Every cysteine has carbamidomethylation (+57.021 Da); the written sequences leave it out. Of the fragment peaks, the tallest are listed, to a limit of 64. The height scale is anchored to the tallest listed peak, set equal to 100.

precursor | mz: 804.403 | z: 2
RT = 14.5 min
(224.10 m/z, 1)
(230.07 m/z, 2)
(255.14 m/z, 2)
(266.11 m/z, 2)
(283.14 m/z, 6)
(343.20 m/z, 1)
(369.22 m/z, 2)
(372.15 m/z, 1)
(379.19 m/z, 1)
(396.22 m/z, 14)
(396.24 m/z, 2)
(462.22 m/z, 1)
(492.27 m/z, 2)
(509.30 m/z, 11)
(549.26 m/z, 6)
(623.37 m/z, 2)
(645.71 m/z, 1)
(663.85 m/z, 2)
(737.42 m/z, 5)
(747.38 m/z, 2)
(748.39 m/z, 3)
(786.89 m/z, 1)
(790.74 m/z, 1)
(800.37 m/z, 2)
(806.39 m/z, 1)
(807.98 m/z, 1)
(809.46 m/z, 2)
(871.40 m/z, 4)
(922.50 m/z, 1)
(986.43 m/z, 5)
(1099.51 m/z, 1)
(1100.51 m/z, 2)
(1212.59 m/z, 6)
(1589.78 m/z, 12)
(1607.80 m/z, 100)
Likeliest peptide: NPAIIIDANHSNSNK (0.99)
Chemical formula: C67H110N22O24 | Theoretical neutral mass: 1606.8063 Da | Explained intensity: 82% | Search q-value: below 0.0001 | Precursor neutral mass: 1606.791 Da | Residues the ladder does not order: P2-A3, N12-K15
Marked peaks:
(224.10 m/z, 1) "n/a"
(230.07 m/z, 2) "n/a"
(255.14 m/z, 2) "a3"
(266.11 m/z, 2) "n/a"
(283.14 m/z, 6) "b3"
(343.20 m/z, 1) "n/a"
(369.22 m/z, 2) "n/a"
(372.15 m/z, 1) "n/a"
(379.19 m/z, 1) "n/a"
(396.22 m/z, 14) "b4"
(396.24 m/z, 2) "n/a"
(462.22 m/z, 1) "y4"
(492.27 m/z, 2) "b5-NH3"
(509.30 m/z, 11) "b5"
(549.26 m/z, 6) "y5"
(623.37 m/z, 2) "internal PAIIID"
(645.71 m/z, 1) "n/a"
(663.85 m/z, 2) "n/a"
(737.42 m/z, 5) "b7"
(747.38 m/z, 2) "y14++"
(748.39 m/z, 3) "n/a"
(786.89 m/z, 1) "n/a"
(790.74 m/z, 1) "n/a"
(800.37 m/z, 2) "y7"
(806.39 m/z, 1) "n/a"
(807.98 m/z, 1) "n/a"
(809.46 m/z, 2) "n/a"
(871.40 m/z, 4) "y8"
(922.50 m/z, 1) "b9"
(986.43 m/z, 5) "y9"
(1099.51 m/z, 1) "y10"
(1100.51 m/z, 2) "n/a"
(1212.59 m/z, 6) "y11"
(1589.78 m/z, 12) "n/a"
(1607.80 m/z, 100) "precursor"

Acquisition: Digestion enzyme: trypsin.